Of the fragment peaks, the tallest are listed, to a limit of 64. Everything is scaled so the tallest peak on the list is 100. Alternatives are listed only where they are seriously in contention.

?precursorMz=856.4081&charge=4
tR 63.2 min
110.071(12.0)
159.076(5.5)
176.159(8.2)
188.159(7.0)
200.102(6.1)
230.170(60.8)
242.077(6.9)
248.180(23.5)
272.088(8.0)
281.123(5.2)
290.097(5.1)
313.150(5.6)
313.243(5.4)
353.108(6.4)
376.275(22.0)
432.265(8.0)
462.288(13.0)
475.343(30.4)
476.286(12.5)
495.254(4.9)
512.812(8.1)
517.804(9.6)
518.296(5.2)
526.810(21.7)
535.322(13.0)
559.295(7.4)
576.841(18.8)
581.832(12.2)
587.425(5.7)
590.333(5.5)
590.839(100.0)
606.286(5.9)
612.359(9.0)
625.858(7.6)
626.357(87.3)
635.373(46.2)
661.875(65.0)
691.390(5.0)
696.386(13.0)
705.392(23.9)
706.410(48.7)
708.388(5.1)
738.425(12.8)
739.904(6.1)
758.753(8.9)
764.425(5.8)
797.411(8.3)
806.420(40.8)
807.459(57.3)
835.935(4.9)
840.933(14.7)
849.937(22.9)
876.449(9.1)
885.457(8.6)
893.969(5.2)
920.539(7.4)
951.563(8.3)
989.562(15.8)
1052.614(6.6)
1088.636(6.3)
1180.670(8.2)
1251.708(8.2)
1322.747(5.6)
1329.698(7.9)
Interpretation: (tmt)-K(tmt)GGSYTQAASSDSAQGS(ph)DVS(ph)LTAC(cam)K(tmt)V (likely); (tmt)-K(tmt)GGSYTQAASSDS(ph)AQGSDVS(ph)LTAC(cam)K(tmt)V (unlikely); (tmt)-K(tmt)GGSYTQAASS(ph)DSAQGSDVS(ph)LTAC(cam)K(tmt)V (unlikely); (tmt)-K(tmt)GGSYTQAAS(ph)SDSAQGSDVS(ph)LTAC(cam)K(tmt)V (unlikely)
Localization is not certain.
Protein match: HLA class I histocompatibility antigen, A alpha chain (HLA-A, P04439) | Position in protein: 340-365 | Taxon: Homo sapiens | Observed mass: 3421.603 Da
Explained peaks, taking the likeliest candidate: 159.076 int. AS; 200.102 int. QA; 230.170 tag ion; 272.088 int. SSD-18; 290.097 int. SSD; 475.343 y2; 476.286 b5^2; 517.804 b6-18^2; 518.296 b6-17^2; 526.810 b6^2; 581.832 b7-18^2; 587.425 b1; 590.839 b7^2; 626.357 b8^2; 635.373 y3; 661.875 b9^2; 696.386 b10-18^2; 705.392 b10^2; 706.410 y4; 739.904 b11-18^2; 797.411 b12-18^2; 806.420 b12^2; 807.459 y5; 840.933 b13-18^2; 849.937 b13^2; 876.449 b14-18^2; 885.457 b14^2; 920.539 y6; 951.563 b5; 989.562 y7-98; 1052.614 b6; 1088.636 y8-98; 1180.670 b7; 1251.708 b8; 1322.747 b9

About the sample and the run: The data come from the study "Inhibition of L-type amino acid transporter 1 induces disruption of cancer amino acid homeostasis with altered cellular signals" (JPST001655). This sample is of Homo sapiens origin. The protein sample was treated with trypsin for digestion. Which instrument? Q Exactive.